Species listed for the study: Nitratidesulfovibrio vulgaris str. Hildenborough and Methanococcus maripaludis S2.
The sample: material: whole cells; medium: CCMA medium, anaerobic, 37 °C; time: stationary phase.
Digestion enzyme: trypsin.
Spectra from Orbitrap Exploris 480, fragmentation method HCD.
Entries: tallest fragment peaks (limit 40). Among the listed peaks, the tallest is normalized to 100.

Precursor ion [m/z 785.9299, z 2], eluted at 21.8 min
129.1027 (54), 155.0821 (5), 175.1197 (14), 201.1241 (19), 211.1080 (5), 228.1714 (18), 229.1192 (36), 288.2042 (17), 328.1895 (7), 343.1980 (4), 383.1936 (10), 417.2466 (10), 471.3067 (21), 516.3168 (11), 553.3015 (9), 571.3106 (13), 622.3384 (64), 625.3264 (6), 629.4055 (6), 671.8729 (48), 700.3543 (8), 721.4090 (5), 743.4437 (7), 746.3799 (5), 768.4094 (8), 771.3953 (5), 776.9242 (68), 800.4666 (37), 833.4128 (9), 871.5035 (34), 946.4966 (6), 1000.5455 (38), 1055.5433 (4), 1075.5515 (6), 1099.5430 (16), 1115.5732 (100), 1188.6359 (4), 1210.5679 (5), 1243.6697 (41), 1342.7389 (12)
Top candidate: EVVKDEAGNIVELR (99%)
Molecular formula: C67H115N19O24
Calculated mass: 1569.8362 Da
Share of listed intensity explained: 81%
Backbone bonds with an ion: 13 of 13
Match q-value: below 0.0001
Protein match: Glutamine--tRNA ligase (glnS, Q727A5)
Residues: 433-446
Taxon: Nitratidesulfovibrio vulgaris
Order not shown by the fragments: none
Ions assigned: y1 175.1197, y2 288.2042, y3 417.2466, y4 516.3168, y5 629.4055, y6 743.4437, y7 800.4666, y8 871.5035, y9 1000.5455, y10 1115.5732, y11 1243.6697, y11++ 622.3384, y12 1342.7389, y12++ 671.8729, y13++ 721.4090, b2 229.1192, b3 328.1895, b5 571.3106, b6 700.3543, b7 771.3953, b10 1055.5433, b2-H2O 211.1080, b5-H2O 553.3015, a2 201.1241, p-H2O++ 776.9242, VK internal 228.1714, VKD internal 343.1980